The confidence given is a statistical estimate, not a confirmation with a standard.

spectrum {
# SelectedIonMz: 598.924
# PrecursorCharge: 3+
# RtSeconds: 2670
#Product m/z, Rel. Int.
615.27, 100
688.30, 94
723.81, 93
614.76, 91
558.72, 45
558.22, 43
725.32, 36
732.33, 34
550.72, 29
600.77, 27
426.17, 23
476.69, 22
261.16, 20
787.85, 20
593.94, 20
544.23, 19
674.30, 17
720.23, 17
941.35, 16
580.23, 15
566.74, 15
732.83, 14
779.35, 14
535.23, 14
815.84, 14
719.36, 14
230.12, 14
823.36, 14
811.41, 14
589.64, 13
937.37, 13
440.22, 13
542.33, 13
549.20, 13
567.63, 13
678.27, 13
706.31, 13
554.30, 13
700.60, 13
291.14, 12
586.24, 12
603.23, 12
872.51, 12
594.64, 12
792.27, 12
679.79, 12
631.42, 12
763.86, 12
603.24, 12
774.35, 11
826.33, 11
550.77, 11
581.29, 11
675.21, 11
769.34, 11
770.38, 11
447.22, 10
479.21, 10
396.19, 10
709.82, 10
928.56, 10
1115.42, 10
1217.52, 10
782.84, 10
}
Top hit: MVC(+57.02)HGEHTYLFAQAM
Certainty: firm
Close rivals: n/a
Mods: carbamidomethylation on C3
Formula: C78H115N21O22S3
Calculated monoisotopic mass: 1793.7688 Da
Intensity explained: 44%
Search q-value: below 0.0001
Protein match: Negative elongation factor C/D (NELFCD, Q8IXH7)
Protein's organism: Homo sapiens
Neutral mass: 1793.750 Da
Cleavage: one end was not made by the enzyme
Residues whose order the peaks leave open: M1-V2, C3-H7
Peak assignments:
  782.84 y13²⁺
  426.17 b7²⁺
  476.69 b8²⁺
  1115.42 b9
  558.22 b9²⁺
  614.76 b10²⁺
  688.30 b11²⁺
  723.81 b12²⁺
  787.85 b13²⁺
  823.36 b14²⁺
  779.35 b13-NH3²⁺
  558.72 b9²⁺ iso1
  615.27 b10²⁺ iso1

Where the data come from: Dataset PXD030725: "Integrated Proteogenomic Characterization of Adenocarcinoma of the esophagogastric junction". The sample is from Homo sapiens. Recorded for this sample: material: esophagogastric junction tissue. Cleaved with trypsin. Which instrument? autoflex.